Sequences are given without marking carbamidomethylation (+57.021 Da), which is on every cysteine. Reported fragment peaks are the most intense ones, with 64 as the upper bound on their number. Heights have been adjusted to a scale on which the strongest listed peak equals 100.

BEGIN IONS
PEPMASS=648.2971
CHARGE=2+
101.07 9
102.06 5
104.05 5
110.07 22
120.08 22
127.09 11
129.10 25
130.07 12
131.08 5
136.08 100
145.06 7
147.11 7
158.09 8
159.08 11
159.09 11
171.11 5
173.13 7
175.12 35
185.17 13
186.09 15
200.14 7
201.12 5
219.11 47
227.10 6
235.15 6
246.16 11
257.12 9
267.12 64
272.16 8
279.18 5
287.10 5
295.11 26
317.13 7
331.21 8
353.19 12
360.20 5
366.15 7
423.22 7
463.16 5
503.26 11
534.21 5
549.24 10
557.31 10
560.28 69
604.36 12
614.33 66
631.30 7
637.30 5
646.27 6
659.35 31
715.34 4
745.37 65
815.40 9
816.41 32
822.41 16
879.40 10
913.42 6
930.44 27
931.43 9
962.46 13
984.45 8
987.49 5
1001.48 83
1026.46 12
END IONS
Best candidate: YMANAMGPEGVR
Certainty: confident
Modifications: none
Calculated monoisotopic mass: 1294.5798 Da
Intensity explained: 54%
Bond coverage: 8 of 11
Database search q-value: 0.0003
Measured neutral mass: 1294.580 Da
Residues whose order the peaks leave open: Y1-M2, P8-E9, G10-V11
Fragment matches: imm Y 136.08, y10 1001.48, y6 614.33, y7 745.37, a2 267.12, y1 175.12, y8 816.41, y9 930.44, b2 295.11, int. AN 186.09, y5 557.31, int. ANA 257.12, y10-NH3 984.45, y1-NH3 158.09, y3 331.21, int. MAN 317.13, b3 366.15, int. PE 227.10, y9-NH3 913.42, imm E 102.06, b4-NH3 463.16, b5-NH3 534.21, imm M 104.05

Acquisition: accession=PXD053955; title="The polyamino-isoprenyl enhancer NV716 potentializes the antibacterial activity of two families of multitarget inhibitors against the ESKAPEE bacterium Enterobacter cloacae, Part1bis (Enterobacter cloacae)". The sample material stems from Enterobacter cloacae. Recorded for this sample: strain: ATCC 23355; material: cell lysate; extract: streptavidin enrichment of click-labelled proteins. Peptides were produced with trypsin as the protease. Mass spectrometer: Q Exactive Plus. The peak lists were processed by MaxQuant, which moves fragments of known charge to their 1+ m/z.